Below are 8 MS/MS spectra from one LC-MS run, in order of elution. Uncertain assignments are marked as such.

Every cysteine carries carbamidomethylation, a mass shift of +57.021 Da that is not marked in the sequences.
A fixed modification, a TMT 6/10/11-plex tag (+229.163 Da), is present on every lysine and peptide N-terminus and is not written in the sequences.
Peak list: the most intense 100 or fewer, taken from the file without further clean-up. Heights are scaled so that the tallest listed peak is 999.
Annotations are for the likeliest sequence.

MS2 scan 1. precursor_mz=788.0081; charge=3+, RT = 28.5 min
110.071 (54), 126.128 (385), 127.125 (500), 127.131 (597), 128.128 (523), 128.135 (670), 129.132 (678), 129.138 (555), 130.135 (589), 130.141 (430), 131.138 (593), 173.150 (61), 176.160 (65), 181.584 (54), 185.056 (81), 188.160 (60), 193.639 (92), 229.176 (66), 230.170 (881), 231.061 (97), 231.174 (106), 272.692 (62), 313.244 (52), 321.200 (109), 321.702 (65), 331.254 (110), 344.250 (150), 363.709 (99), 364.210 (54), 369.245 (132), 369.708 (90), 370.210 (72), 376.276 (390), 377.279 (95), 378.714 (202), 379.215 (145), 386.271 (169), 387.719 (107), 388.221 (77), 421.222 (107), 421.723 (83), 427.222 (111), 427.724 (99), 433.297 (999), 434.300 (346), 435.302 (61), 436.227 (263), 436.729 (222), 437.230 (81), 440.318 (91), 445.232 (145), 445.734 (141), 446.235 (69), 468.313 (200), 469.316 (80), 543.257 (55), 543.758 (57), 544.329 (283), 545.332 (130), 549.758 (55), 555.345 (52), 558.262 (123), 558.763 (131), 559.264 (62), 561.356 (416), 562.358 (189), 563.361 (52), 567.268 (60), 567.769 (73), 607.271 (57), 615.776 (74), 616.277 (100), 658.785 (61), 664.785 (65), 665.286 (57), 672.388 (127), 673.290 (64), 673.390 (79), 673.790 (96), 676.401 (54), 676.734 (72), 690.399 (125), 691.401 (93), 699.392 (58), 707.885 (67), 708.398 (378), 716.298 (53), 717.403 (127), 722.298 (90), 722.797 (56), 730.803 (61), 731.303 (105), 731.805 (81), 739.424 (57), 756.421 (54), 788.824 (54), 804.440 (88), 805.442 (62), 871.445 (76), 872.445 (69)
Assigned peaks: y1 +K (376.276) | y2 +G (433.297) | y3 +Q (561.356) | y4 +E (690.399) | y5 +N (804.440) | b1 +R (386.271) | b1++ (193.639) | y3-NH3 (544.329) | y4-H2O (672.388) | b2-NH3 (468.313) | b3-NH3 (555.345) | b4-H3PO4++ (321.200) | b5-H3PO4 (756.421) | b5-H3PO4++ (378.714) | b6-H3PO4 (871.445) | b6-H3PO4++ (436.227) | b8-H3PO4++ (558.262) | b9-H3PO4++ (615.776) | b10-H3PO4++ (673.290) | b11-H3PO4++ (730.803) | int(DD) (231.061) | tag ion (230.170) | reporter (126.128) | reporter (127.125) | reporter (127.131) | reporter (128.128) | reporter (128.135) | reporter (129.132) | reporter (129.138) | reporter (130.135) | reporter (130.141) | reporter (131.138) | tag ion M+1 (231.174) | b4-H3PO4++ M+1 (321.702) | y1 M+1 (377.279) | b5-H3PO4++ M+1 (379.215) | y2 M+1 (434.300) | y2 M+2 (435.302) | b6-H3PO4++ M+1 (436.729) | b6-H3PO4++ M+2 (437.230) | b2-NH3 M+1 (469.316) | y3-NH3 M+1 (545.332) | b8-H3PO4++ M+1 (558.763) | b8-H3PO4++ M+2 (559.264) | y3 M+1 (562.358) | y3 M+2 (563.361) | b9-H3PO4++ M+1 (616.277) | y4-H2O M+1 (673.390) | b10-H3PO4++ M+1 (673.790) | y4 M+1 (691.401) | b11-H3PO4++ M+1 (731.303) | b11-H3PO4++ M+2 (731.805) | y5 M+1 (805.442) | b6-H3PO4 M+1 (872.445)
ID: RVSS(+79.97)DDEDDDDNEQGK
Posterior probability: 0.98
Alternative assignments: n/a
Matched intensity: 77%
Bond coverage: 6 of 15
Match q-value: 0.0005

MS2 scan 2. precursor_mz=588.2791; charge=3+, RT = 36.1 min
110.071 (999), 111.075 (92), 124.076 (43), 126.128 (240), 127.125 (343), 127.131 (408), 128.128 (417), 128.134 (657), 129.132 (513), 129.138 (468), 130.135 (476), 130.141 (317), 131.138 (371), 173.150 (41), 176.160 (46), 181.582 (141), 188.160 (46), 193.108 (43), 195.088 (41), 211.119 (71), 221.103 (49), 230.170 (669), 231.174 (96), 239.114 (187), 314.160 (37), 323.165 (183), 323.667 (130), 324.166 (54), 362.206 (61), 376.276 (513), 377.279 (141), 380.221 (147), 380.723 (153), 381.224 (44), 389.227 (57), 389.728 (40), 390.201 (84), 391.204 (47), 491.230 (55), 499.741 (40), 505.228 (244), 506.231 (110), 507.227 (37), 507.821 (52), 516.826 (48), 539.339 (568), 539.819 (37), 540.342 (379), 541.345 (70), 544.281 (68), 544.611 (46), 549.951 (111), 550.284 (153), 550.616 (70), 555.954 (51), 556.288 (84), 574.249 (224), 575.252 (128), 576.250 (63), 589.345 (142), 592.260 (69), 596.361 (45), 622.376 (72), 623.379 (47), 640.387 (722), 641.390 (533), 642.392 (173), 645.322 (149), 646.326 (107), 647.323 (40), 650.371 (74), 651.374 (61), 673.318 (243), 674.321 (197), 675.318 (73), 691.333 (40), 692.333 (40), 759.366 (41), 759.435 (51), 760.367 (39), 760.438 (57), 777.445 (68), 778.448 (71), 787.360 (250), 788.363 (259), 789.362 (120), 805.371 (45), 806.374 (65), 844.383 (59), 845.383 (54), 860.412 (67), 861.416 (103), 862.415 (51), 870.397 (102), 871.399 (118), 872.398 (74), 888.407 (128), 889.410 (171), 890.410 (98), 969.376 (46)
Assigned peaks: y1 +K (376.276) | y2 +Y (539.339) | y3 +T (640.387) | y4 +H (777.445) | y4++ (389.227) | b1 +C (390.201) | b2 +D (505.228) | y3-H2O (622.376) | y4-H2O (759.435) | y4-H2O++ (380.221) | b3-H3PO4 (574.249) | b4-H3PO4 (673.318) | b5-H3PO4 (787.360) | b6-H3PO4 (888.407) | a1 (362.206) | int(TH-CO) (211.119) | int(TH-H2O) (221.103) | int(TH) (239.114) | Imm-H (110.071) | tag ion (230.170) | reporter (126.128) | reporter (127.125) | reporter (127.131) | reporter (128.128) | reporter (128.134) | reporter (129.132) | reporter (129.138) | reporter (130.135) | reporter (130.141) | reporter (131.138) | Imm-H M+1 (111.075) | tag ion M+1 (231.174) | y1 M+1 (377.279) | y4++ M+1 (389.728) | b1 M+1 (391.204) | b2 M+1 (506.231) | y2 M+1 (540.342) | y2 M+2 (541.345) | b3-H3PO4 M+1 (575.252) | y3-H2O M+1 (623.379) | y3 M+1 (641.390) | y3 M+2 (642.392) | b4-H3PO4 M+1 (674.321) | b4-H3PO4 M+2 (675.318)
ID: CDS(+79.97)VNTHTYK
Posterior probability: 0.50
Alternative assignments: CDSVNT(+79.97)HTYK (0.50)

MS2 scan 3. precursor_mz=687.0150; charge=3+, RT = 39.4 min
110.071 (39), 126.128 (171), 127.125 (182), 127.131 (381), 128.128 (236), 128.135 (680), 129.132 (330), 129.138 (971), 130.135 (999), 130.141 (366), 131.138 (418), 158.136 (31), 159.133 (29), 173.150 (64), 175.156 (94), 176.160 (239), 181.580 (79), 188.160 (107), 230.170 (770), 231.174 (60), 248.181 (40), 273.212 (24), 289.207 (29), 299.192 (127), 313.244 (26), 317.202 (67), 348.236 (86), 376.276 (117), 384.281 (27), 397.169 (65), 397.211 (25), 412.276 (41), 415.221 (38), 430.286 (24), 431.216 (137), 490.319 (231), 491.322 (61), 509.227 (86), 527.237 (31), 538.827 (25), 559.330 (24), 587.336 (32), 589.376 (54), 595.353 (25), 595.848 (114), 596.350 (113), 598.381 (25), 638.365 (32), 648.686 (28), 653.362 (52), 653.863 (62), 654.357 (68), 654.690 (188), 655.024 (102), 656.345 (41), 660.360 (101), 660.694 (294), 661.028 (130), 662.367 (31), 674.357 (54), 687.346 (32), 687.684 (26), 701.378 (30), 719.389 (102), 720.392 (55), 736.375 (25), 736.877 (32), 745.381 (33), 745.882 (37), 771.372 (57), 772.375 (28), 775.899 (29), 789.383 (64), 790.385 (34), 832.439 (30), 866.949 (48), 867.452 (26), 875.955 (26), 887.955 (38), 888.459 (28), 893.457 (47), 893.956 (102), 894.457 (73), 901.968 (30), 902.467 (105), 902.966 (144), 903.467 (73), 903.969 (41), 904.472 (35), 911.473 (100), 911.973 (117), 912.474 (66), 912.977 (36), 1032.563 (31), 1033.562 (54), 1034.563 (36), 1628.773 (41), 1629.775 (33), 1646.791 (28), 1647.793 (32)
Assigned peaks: y1 +K (376.276) | y2 +N (490.319) | y4 +GD (662.367) | y5 +G (719.389) | y6++ +K (538.827) | y7++ +N (595.848) | y8++ +D (653.362) | b1 +S(+79.97) (397.169) | y3-H2O (587.336) | y5-H2O (701.378) | b2-H3PO4 (412.276) | b4-H3PO4 (656.345) | b5-H3PO4 (771.372) | b10-H3PO4++ (736.375) | prec-H3PO4+++ (654.357) | tag ion (230.170) | reporter (126.128) | reporter (127.125) | reporter (127.131) | reporter (128.128) | reporter (128.135) | reporter (129.132) | reporter (129.138) | reporter (130.135) | reporter (130.141) | reporter (131.138) | tag ion M+1 (231.174) | y2 M+1 (491.322) | y7++ M+1 (596.350) | y8++ M+1 (653.863) | y5 M+1 (720.392) | b10-H3PO4++ M+1 (736.877) | b5-H3PO4 M+1 (772.375)
ID: S(+79.97)IEDDNKGGDNK
Posterior probability: 0.99
Alternative assignments: n/a
Matched intensity: 62%
Bond coverage: 8 of 11
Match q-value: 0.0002

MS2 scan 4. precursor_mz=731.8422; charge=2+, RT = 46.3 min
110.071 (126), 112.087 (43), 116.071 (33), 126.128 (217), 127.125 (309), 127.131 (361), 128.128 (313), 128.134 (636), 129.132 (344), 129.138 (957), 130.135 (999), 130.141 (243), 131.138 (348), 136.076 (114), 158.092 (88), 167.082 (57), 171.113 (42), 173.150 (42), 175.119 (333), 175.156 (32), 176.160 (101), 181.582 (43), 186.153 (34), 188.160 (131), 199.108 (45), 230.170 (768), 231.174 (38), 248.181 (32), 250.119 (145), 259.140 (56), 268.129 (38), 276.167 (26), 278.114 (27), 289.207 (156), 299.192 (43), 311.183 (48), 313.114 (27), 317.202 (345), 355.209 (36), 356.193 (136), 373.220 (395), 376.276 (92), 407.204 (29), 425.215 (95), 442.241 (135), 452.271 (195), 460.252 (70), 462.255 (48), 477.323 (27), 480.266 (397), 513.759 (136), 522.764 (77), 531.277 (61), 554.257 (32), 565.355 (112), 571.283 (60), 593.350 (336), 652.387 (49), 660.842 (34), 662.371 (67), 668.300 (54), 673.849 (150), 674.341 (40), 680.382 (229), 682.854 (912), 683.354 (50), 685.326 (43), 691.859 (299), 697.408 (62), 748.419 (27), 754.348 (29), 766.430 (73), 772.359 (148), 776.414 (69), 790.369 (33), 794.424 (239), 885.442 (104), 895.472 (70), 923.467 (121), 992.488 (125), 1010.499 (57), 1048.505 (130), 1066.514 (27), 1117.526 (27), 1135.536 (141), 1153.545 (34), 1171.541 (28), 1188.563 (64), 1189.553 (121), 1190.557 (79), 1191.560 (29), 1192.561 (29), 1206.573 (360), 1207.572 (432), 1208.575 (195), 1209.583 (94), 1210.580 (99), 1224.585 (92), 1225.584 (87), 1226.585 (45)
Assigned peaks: y1 +R (175.119) | y2 +T (276.167) | y3 +P (373.220) | b1 +S (317.202) | b2 +Y (480.266) | b3 +L (593.350) | b4 +S (680.382) | b5 +N (794.424) | b6 +E (923.467) | y1-NH3 (158.092) | y2-NH3 (259.140) | y3-H2O (355.209) | y3-NH3 (356.193) | y4-H3PO4 (442.241) | y5-H3PO4 (571.283) | y6-H3PO4 (685.326) | y7-H3PO4 (772.359) | y8-H3PO4 (885.442) | y9-H3PO4 (1048.505) | b2-H2O (462.255) | b4-H2O (662.371) | b5-H2O (776.414) | b7-H3PO4 (992.488) | a1 (289.207) | a2 (452.271) | a3 (565.355) | a4 (652.387) | a5 (766.430) | a6 (895.472) | prec-H3PO4++ (682.854) | int(PT-CO) (171.113) | int(PT) (199.108) | Imm-R-NH3 (112.087) | Imm-Y (136.076) | tag ion (230.170) | reporter (126.128) | reporter (127.125) | reporter (127.131) | reporter (128.128) | reporter (128.134) | reporter (129.132) | reporter (129.138) | reporter (130.135) | reporter (130.141) | reporter (131.138) | tag ion M+1 (231.174) | prec-H3PO4++ M+1 (683.354)
ID: SYLSNES(+79.97)PTR
Posterior probability: 0.99
Alternative assignments: n/a
Matched intensity: 72%
Bond coverage: 9 of 9
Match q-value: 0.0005

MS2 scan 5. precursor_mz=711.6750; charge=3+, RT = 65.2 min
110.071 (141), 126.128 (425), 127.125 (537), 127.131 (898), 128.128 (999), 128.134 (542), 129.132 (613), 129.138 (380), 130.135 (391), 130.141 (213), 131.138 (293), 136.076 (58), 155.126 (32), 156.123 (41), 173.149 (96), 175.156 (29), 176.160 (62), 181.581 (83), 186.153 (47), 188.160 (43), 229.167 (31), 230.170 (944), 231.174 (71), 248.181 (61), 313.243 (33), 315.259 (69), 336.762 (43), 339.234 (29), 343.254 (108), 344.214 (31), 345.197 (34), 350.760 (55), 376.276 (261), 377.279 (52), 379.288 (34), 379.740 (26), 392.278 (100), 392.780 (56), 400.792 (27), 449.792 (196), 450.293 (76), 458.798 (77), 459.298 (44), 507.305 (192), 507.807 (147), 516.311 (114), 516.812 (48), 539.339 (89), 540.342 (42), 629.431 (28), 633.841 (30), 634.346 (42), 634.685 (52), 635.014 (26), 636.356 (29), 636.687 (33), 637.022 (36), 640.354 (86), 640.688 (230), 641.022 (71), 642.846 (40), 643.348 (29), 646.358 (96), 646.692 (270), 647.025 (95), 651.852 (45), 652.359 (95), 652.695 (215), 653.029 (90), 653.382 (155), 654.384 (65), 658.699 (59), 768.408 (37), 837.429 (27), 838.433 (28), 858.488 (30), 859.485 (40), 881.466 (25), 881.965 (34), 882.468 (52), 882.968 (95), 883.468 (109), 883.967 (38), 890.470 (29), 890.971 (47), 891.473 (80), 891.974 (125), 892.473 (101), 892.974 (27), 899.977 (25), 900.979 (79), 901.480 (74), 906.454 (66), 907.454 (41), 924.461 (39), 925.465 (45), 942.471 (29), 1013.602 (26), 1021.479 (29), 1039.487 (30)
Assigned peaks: y1 +K (376.276) | y2 +Y (539.339) | y3 +N (653.382) | y4 +D (768.408) | b1 +I (343.254) | b2++ +K (350.760) | y3-NH3 (636.356) | y5-H3PO4 (837.429) | y6-H3PO4 (924.461) | y7-H3PO4 (1039.487) | b3-H3PO4++ (392.278) | b4-H3PO4++ (449.792) | b5-H3PO4 (1013.602) | b5-H3PO4++ (507.305) | a1 (315.259) | Imm-Y (136.076) | tag ion (230.170) | reporter (126.128) | reporter (127.125) | reporter (127.131) | reporter (128.128) | reporter (128.134) | reporter (129.132) | reporter (129.138) | reporter (130.135) | reporter (130.141) | reporter (131.138) | tag ion M+1 (231.174) | y1 M+1 (377.279) | b3-H3PO4++ M+1 (392.780) | b4-H3PO4++ M+1 (450.293) | b5-H3PO4++ M+1 (507.807) | y2 M+1 (540.342) | y3 M+1 (654.384) | y5-H3PO4 M+1 (838.433) | y6-H3PO4 M+1 (925.465)
ID: IKT(+79.97)DDSS(+79.97)DNYK
Posterior probability: 0.90
Alternative assignments: IKT(+79.97)DDS(+79.97)SDNYK (0.05)
Matched intensity: 67%
Bond coverage: 6 of 10

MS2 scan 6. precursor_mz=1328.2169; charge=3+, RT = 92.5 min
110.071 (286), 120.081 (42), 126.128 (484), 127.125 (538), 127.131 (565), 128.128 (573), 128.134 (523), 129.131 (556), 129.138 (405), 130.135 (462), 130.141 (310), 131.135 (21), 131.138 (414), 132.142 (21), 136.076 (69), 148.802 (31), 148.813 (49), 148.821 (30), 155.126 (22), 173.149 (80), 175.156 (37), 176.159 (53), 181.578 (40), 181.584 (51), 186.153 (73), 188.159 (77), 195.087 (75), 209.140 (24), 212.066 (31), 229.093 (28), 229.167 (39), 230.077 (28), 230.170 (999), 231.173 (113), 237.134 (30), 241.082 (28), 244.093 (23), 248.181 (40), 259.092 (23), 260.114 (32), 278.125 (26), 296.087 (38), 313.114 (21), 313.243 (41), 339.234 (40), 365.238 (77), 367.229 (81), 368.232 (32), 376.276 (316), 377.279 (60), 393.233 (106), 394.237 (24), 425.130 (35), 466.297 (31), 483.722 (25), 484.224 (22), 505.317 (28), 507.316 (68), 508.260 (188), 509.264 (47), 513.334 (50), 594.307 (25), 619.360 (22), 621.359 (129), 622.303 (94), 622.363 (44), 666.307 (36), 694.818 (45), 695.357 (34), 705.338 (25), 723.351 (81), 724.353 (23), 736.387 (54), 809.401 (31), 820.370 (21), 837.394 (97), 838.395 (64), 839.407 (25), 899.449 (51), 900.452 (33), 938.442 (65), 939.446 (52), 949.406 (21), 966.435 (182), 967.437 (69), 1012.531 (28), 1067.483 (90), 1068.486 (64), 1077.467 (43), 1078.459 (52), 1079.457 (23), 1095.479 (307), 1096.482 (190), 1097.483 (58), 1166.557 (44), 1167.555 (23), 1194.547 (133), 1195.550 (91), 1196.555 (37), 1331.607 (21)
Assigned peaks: y1 +K (376.276) | y2 +M (507.316) | y3 +N (621.359) | y4 +D (736.387) | y5 +Y (899.449) | y6 +L (1012.531) | b1 +Y (393.233) | b2 +D (508.260) | b3 +N (622.303) | b4 +T (723.351) | b5 +N (837.394) | b6 +E (966.435) | b7 +E (1095.479) | b8 +V (1194.547) | b9 +H (1331.607) | b9++ (666.307) | b10++ +G (694.818) | b14++ (949.406) | b4-H2O (705.338) | b5-NH3 (820.370) | b7-H2O (1077.467) | b7-NH3 (1078.459) | a1 (365.238) | a3 (594.307) | a4 (695.357) | a5 (809.401) | a6 (938.442) | a7 (1067.483) | a8 (1166.557) | int(HG) (195.087) | int(VH-CO) (209.140) | int(NN) (229.093) | int(DN) (230.077) | int(VH) (237.134) | int(EE-H2O) (241.082) | int(NE) (244.093) | int(EE) (259.092) | Imm-H (110.071) | Imm-F (120.081) | Imm-Y (136.076) | tag ion (230.170) | reporter (126.128) | reporter (127.125) | reporter (127.131) | reporter (128.128) | reporter (128.134) | reporter (129.131) | reporter (129.138) | reporter (130.135) | reporter (130.141) | reporter (131.135) | reporter (131.138) | reporter M+1 (132.142) | tag ion M+1 (231.173) | y1 M+1 (377.279) | b1 M+1 (394.237) | b2 M+1 (509.264) | y3 M+1 (622.363) | b4 M+1 (724.353) | b5 M+1 (838.395) | y5 M+1 (900.452) | a6 M+1 (939.446) | b6 M+1 (967.437) | a7 M+1 (1068.486) | b7-NH3 M+1 (1079.457) | b7 M+1 (1096.482) | b7 M+2 (1097.483) | a8 M+1 (1167.555) | b8 M+1 (1195.550) | b8 M+2 (1196.555)
ID: YDNTNEEVHGM(+15.99)FQSDEEY(+79.97)DNNNLYDNMK
Posterior probability: 0.85
Alternative assignments: YDNTNEEVHGM(+15.99)FQS(+79.97)DEEYDNNNLYDNMK (0.15)
Matched intensity: 89%
Bond coverage: 17 of 27
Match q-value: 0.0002

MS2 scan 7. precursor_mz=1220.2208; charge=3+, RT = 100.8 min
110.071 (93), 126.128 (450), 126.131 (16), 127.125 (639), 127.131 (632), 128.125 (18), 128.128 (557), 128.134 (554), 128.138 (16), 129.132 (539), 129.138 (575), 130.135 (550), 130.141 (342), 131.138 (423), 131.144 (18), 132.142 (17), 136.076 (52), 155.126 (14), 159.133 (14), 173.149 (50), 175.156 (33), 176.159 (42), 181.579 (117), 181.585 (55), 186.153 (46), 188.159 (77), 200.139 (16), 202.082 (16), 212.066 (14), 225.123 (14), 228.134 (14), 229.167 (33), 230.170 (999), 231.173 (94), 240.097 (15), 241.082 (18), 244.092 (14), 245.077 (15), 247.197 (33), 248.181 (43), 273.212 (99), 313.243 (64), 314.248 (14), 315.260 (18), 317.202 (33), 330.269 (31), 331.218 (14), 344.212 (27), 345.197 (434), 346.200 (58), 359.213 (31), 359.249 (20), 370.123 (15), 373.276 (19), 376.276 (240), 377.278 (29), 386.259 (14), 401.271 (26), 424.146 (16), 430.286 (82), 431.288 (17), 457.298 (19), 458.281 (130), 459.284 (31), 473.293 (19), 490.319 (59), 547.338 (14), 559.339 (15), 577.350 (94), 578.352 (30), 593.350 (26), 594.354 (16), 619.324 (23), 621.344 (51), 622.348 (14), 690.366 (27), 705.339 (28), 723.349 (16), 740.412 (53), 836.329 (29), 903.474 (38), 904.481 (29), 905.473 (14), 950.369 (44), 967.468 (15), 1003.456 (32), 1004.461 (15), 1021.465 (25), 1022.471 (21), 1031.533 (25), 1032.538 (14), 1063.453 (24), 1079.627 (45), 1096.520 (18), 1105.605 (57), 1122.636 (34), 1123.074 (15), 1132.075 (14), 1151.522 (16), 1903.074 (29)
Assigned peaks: y1 +K (376.276) | y2 +N (490.319) | y3 +S (577.350) | y4 +Y (740.412) | y5 +Y (903.474) | y6 +Q (1031.533) | b1 +D (345.197) | b2 +I (458.281) | b3 +Y (621.344) | y1-NH3 (359.249) | y2-NH3 (473.293) | y3-H2O (559.339) | b4-H3PO4 (690.366) | b7-H3PO4 (1021.465) | a1 (317.202) | a2 (430.286) | a3 (593.350) | Imm-Y (136.076) | tag ion (230.170) | reporter (126.128) | reporter (126.131) | reporter (127.125) | reporter (127.131) | reporter (128.125) | reporter (128.128) | reporter (128.134) | reporter (128.138) | reporter (129.132) | reporter (129.138) | reporter (130.135) | reporter (130.141) | reporter (131.138) | reporter (131.144) | reporter M+1 (132.142) | tag ion M+1 (231.173) | b1 M+1 (346.200) | y1 M+1 (377.278) | a2 M+1 (431.288) | b2 M+1 (459.284) | y3 M+1 (578.352) | a3 M+1 (594.354) | b3 M+1 (622.348) | y5 M+1 (904.481) | b7-H3PO4 M+1 (1022.471) | y6 M+1 (1032.538)
ID: DIYS(+79.97)SEDEQNNS(+79.97)KQEELQYYSNK
Posterior probability: 0.60
Alternative assignments: DIYSS(+79.97)EDEQNNS(+79.97)KQEELQYYSNK (0.35)

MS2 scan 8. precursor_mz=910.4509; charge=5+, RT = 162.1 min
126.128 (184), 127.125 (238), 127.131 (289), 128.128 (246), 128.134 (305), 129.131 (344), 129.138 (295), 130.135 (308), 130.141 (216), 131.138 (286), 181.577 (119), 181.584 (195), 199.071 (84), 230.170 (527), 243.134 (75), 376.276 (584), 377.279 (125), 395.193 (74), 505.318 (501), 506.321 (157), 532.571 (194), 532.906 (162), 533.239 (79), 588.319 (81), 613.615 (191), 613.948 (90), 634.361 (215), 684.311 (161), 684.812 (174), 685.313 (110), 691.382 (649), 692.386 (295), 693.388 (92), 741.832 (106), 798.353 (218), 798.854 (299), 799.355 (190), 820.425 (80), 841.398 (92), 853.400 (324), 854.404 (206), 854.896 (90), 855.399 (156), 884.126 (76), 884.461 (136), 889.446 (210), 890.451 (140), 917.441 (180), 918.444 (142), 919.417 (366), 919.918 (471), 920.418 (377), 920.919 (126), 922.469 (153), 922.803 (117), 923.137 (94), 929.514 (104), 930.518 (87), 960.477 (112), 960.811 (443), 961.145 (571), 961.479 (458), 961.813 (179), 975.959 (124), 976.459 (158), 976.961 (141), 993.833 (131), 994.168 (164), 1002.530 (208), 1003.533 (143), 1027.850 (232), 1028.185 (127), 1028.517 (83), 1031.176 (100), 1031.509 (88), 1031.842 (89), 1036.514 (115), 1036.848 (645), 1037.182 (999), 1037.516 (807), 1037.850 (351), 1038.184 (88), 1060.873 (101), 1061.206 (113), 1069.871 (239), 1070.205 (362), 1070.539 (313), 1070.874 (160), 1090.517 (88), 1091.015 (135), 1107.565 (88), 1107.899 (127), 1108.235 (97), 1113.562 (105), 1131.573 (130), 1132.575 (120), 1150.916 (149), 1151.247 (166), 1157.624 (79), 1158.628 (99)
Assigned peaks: y1 +K (376.276) | y2 +E (505.318) | y3 +E (634.361) | y4 +G (691.382) | y5 +E (820.425) | b6 (853.400) | b10++ (684.311) | b12++ +NN (798.353) | b12+++ (532.571) | b14++ +IE (919.417) | b15++ +I (975.959) | b21+++ (960.477) | b23+++ +VE (1036.514) | y6-H3PO4 (889.446) | y7-H3PO4 (1002.530) | y8-H3PO4 (1131.573) | int(KDD) (588.319) | tag ion (230.170) | reporter (126.128) | reporter (127.125) | reporter (127.131) | reporter (128.128) | reporter (128.134) | reporter (129.131) | reporter (129.138) | reporter (130.135) | reporter (130.141) | reporter (131.138) | y1 M+1 (377.279) | y2 M+1 (506.321) | b12+++ M+1 (532.906) | b12+++ M+2 (533.239) | b10++ M+1 (684.812) | b10++ M+2 (685.313) | y4 M+1 (692.386) | y4 M+2 (693.388) | b12++ M+1 (798.854) | b12++ M+2 (799.355) | b6 M+1 (854.404) | y6-H3PO4 M+1 (890.451) | b14++ M+1 (919.918) | b14++ M+2 (920.418) | b14++ M+3 (920.919) | b15++ M+1 (976.459) | b15++ M+2 (976.961) | y7-H3PO4 M+1 (1003.533) | y8-H3PO4 M+1 (1132.575)
ID: GQGHEDERNDNNIEIVEIKDDVEVIEIS(+79.97)EGEEK
Posterior probability: 0.99
Alternative assignments: n/a
Matched intensity: 52%
Bond coverage: 12 of 32
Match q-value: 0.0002

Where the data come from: The biological source of the sample is Plasmodium falciparum 3D7. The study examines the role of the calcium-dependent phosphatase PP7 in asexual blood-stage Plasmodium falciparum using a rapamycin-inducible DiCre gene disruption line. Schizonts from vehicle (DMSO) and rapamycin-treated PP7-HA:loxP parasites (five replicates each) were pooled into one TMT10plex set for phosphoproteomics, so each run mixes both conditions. Experimental condition: strain: 3D7 DiCre PP7-HA:loxP; material: schizonts (saponin-lysed parasite pellet); medium: RPMI 1640 with Albumax II in human erythrocytes; extract: SMOAC phosphopeptide enrichment, basic reversed-phase fractionation; tmt channels: vehicle (DMSO) vs rapamycin-induced PP7 disruption, 5 each; fraction: fraction 4. Protease: trypsin. Instrument and fragmentation method: Orbitrap Eclipse, HCD.